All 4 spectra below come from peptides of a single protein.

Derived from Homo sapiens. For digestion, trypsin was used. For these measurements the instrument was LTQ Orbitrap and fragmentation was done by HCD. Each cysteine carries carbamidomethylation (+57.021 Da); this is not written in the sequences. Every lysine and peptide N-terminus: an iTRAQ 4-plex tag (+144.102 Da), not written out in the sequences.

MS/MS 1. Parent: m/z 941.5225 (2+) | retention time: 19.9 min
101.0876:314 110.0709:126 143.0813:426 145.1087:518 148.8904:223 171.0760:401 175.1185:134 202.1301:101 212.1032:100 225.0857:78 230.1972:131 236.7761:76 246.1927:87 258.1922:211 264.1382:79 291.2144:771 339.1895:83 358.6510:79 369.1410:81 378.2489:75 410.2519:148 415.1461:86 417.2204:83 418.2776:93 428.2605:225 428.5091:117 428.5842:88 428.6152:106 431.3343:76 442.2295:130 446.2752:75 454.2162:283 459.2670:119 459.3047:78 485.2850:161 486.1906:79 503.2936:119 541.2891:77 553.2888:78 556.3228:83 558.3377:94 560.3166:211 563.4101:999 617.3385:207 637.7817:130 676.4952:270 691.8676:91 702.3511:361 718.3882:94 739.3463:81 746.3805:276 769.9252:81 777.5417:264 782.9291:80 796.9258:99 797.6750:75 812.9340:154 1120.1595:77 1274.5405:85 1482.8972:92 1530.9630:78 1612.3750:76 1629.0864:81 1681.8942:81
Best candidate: ISTGGGETEETLKK (0.99)
Identified fragments:
101.0876 314 n/a
110.0709 126 n/a
143.0813 426 n/a
145.1087 518 whole tag
148.8904 223 n/a
171.0760 401 n/a
175.1185 134 n/a
202.1301 101 n/a
212.1032 100 n/a
225.0857 78 n/a
230.1972 131 a1
236.7761 76 n/a
246.1927 87 n/a
258.1922 211 b1
264.1382 79 n/a
291.2144 771 y1
339.1895 83 n/a
358.6510 79 n/a
369.1410 81 n/a
378.2489 75 n/a
410.2519 148 n/a
415.1461 86 n/a
417.2204 83 n/a
418.2776 93 a3
428.2605 225 b3-H2O
428.5091 117 n/a
428.5842 88 n/a
428.6152 106 n/a
431.3343 76 n/a
442.2295 130 n/a
446.2752 75 b3
454.2162 283 n/a
459.2670 119 n/a
459.3047 78 n/a
485.2850 161 b4-H2O
486.1906 79 n/a
503.2936 119 b4
541.2891 77 n/a
553.2888 78 n/a
556.3228 83 n/a
558.3377 94 n/a
560.3166 211 b5
563.4101 999 y2
617.3385 207 b6
637.7817 130 n/a
676.4952 270 y3
691.8676 91 n/a
702.3511 361 n/a
718.3882 94 a7
739.3463 81 n/a
746.3805 276 b7
769.9252 81 n/a
777.5417 264 y4
782.9291 80 n/a
796.9258 99 n/a
797.6750 75 n/a
812.9340 154 y13++
1120.1595 77 n/a
1274.5405 85 n/a
1482.8972 92 n/a
1530.9630 78 n/a
1612.3750 76 n/a
1629.0864 81 n/a
1681.8942 81 n/a

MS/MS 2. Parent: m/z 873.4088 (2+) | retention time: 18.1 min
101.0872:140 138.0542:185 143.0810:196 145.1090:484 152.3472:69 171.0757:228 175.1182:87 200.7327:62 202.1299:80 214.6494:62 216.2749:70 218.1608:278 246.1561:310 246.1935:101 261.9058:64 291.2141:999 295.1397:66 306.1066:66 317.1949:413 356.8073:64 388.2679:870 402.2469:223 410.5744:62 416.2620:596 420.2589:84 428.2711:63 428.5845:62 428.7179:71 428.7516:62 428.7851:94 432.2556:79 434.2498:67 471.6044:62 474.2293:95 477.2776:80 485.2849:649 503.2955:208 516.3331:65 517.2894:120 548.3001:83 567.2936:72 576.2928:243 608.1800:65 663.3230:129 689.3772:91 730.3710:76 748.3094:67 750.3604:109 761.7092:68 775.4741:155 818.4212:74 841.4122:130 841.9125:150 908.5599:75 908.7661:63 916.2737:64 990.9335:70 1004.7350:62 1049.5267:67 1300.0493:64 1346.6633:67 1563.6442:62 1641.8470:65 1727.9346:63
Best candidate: TAVCIENSCM(+15.99)EK (0.99)
Identified fragments:
101.0872 140 n/a
138.0542 185 n/a
143.0810 196 n/a
145.1090 484 whole tag
152.3472 69 n/a
171.0757 228 n/a
175.1182 87 n/a
200.7327 62 n/a
202.1299 80 n/a
214.6494 62 n/a
216.2749 70 n/a
218.1608 278 a1
246.1561 310 b1
246.1935 101 n/a
261.9058 64 n/a
291.2141 999 y1
295.1397 66 n/a
306.1066 66 n/a
317.1949 413 b2
356.8073 64 n/a
388.2679 870 a3
402.2469 223 y2-H2O
410.5744 62 n/a
416.2620 596 b3
420.2589 84 y2
428.2711 63 n/a
428.5845 62 n/a
428.7179 71 n/a
428.7516 62 n/a
428.7851 94 n/a
432.2556 79 n/a
434.2498 67 n/a
471.6044 62 n/a
474.2293 95 n/a
477.2776 80 n/a
485.2849 649 n/a
503.2955 208 y3-CH4SO
516.3331 65 n/a
517.2894 120 n/a
548.3001 83 a4
567.2936 72 y3
576.2928 243 b4
608.1800 65 n/a
663.3230 129 y4-CH4SO
689.3772 91 b5
730.3710 76 n/a
748.3094 67 n/a
750.3604 109 y5-CH4SO
761.7092 68 n/a
775.4741 155 n/a
818.4212 74 b6
841.4122 130 parent-CH4SO++
841.9125 150 parent-CH4SO++ iso1
908.5599 75 n/a
908.7661 63 n/a
916.2737 64 n/a
990.9335 70 n/a
1004.7350 62 n/a
1049.5267 67 n/a
1300.0493 64 n/a
1346.6633 67 n/a
1563.6442 62 n/a
1641.8470 65 n/a
1727.9346 63 n/a

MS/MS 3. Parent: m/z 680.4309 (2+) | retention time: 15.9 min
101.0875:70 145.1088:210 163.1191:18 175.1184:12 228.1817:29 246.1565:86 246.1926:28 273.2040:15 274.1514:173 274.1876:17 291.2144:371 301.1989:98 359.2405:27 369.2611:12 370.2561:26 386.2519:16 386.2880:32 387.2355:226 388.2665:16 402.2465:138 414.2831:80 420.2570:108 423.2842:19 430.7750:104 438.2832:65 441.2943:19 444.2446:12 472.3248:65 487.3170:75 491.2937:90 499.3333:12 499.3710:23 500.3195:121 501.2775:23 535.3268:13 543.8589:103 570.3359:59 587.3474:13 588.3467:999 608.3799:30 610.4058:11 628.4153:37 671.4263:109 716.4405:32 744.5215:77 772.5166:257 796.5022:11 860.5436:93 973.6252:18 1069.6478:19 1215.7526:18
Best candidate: EIIKPAEK (0.99)
Identified fragments:
101.0875 70 n/a
145.1088 210 whole tag
163.1191 18 n/a
175.1184 12 n/a
228.1817 29 n/a
246.1565 86 a1
246.1926 28 n/a
273.2040 15 y1-H2O
274.1514 173 b1
274.1876 17 y1-NH3
291.2144 371 y1
301.1989 98 n/a
359.2405 27 a2
369.2611 12 n/a
370.2561 26 int(KP)
386.2519 16 n/a
386.2880 32 int(IK)
387.2355 226 b2
388.2665 16 n/a
402.2465 138 y2-H2O
414.2831 80 n/a
420.2570 108 y2
423.2842 19 n/a
430.7750 104 y5++
438.2832 65 n/a
441.2943 19 int(KPA)
444.2446 12 n/a
472.3248 65 a3
487.3170 75 y6++
491.2937 90 y3
499.3333 12 n/a
499.3710 23 int(IIK)
500.3195 121 b3
501.2775 23 n/a
535.3268 13 b7++
543.8589 103 y7++
570.3359 59 y4-H2O
587.3474 13 n/a
588.3467 999 y4
608.3799 30 n/a
610.4058 11 n/a
628.4153 37 n/a
671.4263 109 parent-H2O++
716.4405 32 n/a
744.5215 77 a4
772.5166 257 b4
796.5022 11 n/a
860.5436 93 y5
973.6252 18 y6
1069.6478 19 b7
1215.7526 18 n/a

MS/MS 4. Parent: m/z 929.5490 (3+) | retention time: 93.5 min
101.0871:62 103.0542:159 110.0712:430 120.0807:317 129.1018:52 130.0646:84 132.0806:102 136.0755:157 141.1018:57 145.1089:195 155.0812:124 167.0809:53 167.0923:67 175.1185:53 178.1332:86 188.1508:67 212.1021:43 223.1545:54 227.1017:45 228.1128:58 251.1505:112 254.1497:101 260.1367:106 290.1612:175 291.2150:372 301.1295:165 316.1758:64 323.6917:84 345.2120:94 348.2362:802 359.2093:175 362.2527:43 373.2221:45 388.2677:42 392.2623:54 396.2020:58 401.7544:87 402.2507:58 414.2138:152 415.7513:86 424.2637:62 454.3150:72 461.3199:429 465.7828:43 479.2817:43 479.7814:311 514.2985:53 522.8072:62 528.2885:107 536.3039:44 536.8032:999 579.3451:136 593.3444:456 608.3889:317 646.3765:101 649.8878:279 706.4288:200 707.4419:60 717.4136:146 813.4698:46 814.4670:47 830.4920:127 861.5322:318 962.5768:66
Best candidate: DKNALQNIILYHLTPGVFIGK (0.99)
Identified fragments:
101.0871 62 n/a
103.0542 159 n/a
110.0712 430 imm H
120.0807 317 imm F
129.1018 52 n/a
130.0646 84 n/a
132.0806 102 n/a
136.0755 157 imm Y
141.1018 57 n/a
145.1089 195 whole tag
155.0812 124 int(PG)
167.0809 53 n/a
167.0923 67 n/a
175.1185 53 n/a
178.1332 86 n/a
188.1508 67 n/a
212.1021 43 n/a
223.1545 54 int(HL-CO)
227.1017 45 n/a
228.1128 58 n/a
251.1505 112 int(HL)
254.1497 101 int(PGV)
260.1367 106 b1
290.1612 175 n/a
291.2150 372 y1
301.1295 165 int(YH)
316.1758 64 n/a
323.6917 84 b3++
345.2120 94 n/a
348.2362 802 y2
359.2093 175 b4++
362.2527 43 n/a
373.2221 45 n/a
388.2677 42 n/a
392.2623 54 n/a
396.2020 58 n/a
401.7544 87 n/a
402.2507 58 n/a
414.2138 152 int(LYH)
415.7513 86 b5++
424.2637 62 n/a
454.3150 72 n/a
461.3199 429 y3
465.7828 43 n/a
479.2817 43 n/a
479.7814 311 b6++
514.2985 53 int(PGVFI)
522.8072 62 n/a
528.2885 107 b7-NH3++
536.3039 44 n/a
536.8032 999 b7++
579.3451 136 n/a
593.3444 456 b8++
608.3889 317 y4
646.3765 101 b3
649.8878 279 b9++
706.4288 200 b10++
707.4419 60 n/a
717.4136 146 b4
813.4698 46 b5-NH3
814.4670 47 b5-NH3 iso1
830.4920 127 b5
861.5322 318 y7
962.5768 66 y8

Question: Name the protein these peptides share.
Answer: Periostin (POSTN, Q15063).

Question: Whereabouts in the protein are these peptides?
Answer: TAVCIENSCMEK (464-475), EIIKPAEK (490-497), DKNALQNIILYHLTPGVFIGK (555-575), ISTGGGETEETLKK (765-778).

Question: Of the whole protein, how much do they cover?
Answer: 55 of 836 residues, which is 7%.